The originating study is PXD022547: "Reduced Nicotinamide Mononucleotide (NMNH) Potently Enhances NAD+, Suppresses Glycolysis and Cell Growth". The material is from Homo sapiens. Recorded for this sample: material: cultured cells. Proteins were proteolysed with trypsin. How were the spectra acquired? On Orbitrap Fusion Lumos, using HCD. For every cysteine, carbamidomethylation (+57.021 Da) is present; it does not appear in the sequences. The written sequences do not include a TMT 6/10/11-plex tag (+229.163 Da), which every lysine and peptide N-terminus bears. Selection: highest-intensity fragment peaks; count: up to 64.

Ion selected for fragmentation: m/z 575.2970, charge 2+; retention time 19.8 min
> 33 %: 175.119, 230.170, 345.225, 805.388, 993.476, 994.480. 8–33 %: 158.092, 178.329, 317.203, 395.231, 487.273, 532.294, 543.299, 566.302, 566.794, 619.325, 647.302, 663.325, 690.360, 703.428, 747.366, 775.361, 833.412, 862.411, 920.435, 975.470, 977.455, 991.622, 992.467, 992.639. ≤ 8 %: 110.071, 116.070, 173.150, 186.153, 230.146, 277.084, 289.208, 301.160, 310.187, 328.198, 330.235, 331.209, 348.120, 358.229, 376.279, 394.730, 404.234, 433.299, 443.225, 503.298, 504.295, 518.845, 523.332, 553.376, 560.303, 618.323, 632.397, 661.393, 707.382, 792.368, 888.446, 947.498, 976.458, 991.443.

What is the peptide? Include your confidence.
QECQLSR
Reliability: almost certain, 99%

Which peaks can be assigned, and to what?
  175.119 y1 +R
  503.298 y4 +QLS
  663.325 y5 +C
  792.368 y6 +E
  358.229 b1 +Q
  487.273 b2 +E
  647.302 b3 +C
  775.361 b4 +Q
  888.446 b5 +L
  975.470 b6 +S
  158.092 y1-NH3
  330.235 a1
  747.366 a4
  230.170 cleaved tag

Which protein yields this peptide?
KN motif and ankyrin repeat domain-containing protein 2 (KANK2, Q63ZY3), residues 560 to 566.

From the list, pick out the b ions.
b1, b2, b3, b4, b5 and b6.